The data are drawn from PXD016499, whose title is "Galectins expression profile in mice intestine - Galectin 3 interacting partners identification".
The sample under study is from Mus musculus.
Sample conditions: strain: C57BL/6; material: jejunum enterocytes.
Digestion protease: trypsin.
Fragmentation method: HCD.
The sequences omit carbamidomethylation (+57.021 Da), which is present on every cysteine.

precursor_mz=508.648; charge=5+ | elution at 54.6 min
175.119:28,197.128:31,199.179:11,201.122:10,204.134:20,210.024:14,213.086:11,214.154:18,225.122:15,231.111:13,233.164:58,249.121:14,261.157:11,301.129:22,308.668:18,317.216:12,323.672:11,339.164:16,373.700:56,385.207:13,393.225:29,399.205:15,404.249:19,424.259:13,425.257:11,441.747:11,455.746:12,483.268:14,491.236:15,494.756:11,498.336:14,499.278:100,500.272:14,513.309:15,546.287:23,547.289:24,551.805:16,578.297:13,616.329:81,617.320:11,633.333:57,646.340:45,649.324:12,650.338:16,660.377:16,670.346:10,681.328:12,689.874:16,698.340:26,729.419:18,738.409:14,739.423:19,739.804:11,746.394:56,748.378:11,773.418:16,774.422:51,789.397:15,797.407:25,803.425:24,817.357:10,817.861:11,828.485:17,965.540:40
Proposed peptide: unidentified
Precursor neutral mass: 2538.204 Da